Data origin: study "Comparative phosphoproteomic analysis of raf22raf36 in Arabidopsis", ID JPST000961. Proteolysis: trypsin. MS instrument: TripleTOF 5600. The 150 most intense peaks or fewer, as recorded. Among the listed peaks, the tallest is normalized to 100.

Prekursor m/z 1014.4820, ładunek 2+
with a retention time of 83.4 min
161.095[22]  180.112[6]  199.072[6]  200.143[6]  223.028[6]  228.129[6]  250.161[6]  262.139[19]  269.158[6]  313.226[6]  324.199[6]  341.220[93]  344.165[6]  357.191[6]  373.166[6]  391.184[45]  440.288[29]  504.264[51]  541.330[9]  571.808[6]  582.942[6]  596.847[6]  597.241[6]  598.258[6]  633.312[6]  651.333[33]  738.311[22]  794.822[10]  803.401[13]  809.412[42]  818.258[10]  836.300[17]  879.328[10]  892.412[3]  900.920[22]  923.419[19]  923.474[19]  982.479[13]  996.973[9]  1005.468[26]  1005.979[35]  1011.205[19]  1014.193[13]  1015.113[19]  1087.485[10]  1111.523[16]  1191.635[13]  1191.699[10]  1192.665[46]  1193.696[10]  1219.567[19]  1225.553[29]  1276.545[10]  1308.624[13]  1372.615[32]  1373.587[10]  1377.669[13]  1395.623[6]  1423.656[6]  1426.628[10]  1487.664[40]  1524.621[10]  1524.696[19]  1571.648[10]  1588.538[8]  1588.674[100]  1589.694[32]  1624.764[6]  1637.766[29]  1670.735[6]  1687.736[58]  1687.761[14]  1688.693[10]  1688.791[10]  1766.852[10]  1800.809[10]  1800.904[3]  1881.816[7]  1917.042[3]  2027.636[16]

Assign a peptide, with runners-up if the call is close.
1. NLLVTDM[Oxidation]NSTNGTFIEDK | 0.99

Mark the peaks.
y2+ = 262.139 | y3+ = 391.184 | y4+ = 504.264 | y5+ = 651.333 | y7+ = 809.412 | y10+ = 1111.523 | y11+ = 1225.553 | y12+ = 1372.615 | y14+ = 1588.674 | y15+ = 1687.736 | y16+ = 1800.809 | y16++ = 900.920 | b3+ = 341.220 | b4+ = 440.288 | b5+ = 541.330 | b7+ = 803.401 | b11+ = 1219.567 | b14+ = 1524.696 | b15+ = 1637.766 | b16+ = 1766.852 | b17+ = 1881.816 | y3-H2O+ = 373.166 | y5-H2O+ = 633.312 | y14-NH3+ = 1571.648 | y15-NH3+ = 1670.735 | y16-NH3++ = 892.412 | b10-H2O+ = 1087.485 | a2+ = 200.143 | a3+ = 313.226 | precursor-CH4SO++ = 982.479 | precursor-H2O++ = 1005.468 | precursor-NH3++ = 1005.979